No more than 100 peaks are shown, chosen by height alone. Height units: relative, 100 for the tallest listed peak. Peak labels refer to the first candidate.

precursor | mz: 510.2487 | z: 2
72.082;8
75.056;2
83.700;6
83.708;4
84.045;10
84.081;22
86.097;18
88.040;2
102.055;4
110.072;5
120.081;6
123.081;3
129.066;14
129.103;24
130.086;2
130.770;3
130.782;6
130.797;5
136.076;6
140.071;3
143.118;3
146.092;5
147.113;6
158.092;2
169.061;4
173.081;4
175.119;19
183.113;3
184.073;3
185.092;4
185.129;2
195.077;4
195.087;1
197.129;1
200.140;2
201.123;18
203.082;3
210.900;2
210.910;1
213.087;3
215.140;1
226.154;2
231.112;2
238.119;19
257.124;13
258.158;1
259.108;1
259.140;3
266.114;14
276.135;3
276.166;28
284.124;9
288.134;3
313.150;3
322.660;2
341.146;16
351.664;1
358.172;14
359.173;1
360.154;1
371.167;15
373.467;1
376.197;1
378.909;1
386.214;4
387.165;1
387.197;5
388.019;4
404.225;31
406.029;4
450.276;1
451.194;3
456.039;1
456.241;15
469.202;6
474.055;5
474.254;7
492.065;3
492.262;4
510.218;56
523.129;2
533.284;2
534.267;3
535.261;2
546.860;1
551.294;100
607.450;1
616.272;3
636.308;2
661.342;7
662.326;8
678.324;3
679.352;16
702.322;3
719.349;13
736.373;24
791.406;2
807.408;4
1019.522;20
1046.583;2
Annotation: [(175.119, "y1 +R"), (276.166, "y2 +T"), (404.225, "y3 +Q"), (551.294, "y4 +F"), (679.352, "y5 +Q"), (736.373, "y6 +G"), (807.408, "y7 +A"), (213.087, "b2 +[-17.0265]-QT"), (284.124, "b3 +A"), (341.146, "b4 +G"), (469.202, "b5 +Q"), (616.272, "b6 +F"), (158.092, "y1-NH3"), (258.158, "y2-H2O"), (259.140, "y2-NH3"), (386.214, "y3-H2O"), (387.197, "y3-NH3"), (533.284, "y4-H2O"), (534.267, "y4-NH3"), (661.342, "y5-H2O"), (662.326, "y5-NH3"), (719.349, "y6-NH3"), (195.077, "b2-H2O"), (266.114, "b3-H2O"), (451.194, "b5-H2O"), (84.045, "a1"), (185.092, "a2"), (313.150, "a4"), (129.066, "int. AG"), (257.124, "int. AGQ"), (276.135, "int. QF"), (358.172, "int. TAGQ"), (120.081, "immonium F"), (359.173, "int. TAGQ 13C")]
Rank 1: [-17.0265]-QTAGQFQTR
Estimated confidence: high
Modifications: cyclisation to pyroglutamate on the N-terminus; Error: -0.4 ppm; From protein: Aryl hydrocarbon receptor nuclear translocator (ARNT, P27540); Location: 710-718; Protein's organism: Homo sapiens; Order taken from the database: Q1-T2

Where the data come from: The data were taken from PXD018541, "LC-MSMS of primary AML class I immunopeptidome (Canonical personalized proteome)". Sample: Homo sapiens. Experimental condition: material: leukemic blasts; clinical group: acute myeloid leukemia; extract: MHC class I peptides. Enzyme: none (no digestion step). Spectra were acquired on Q Exactive HF.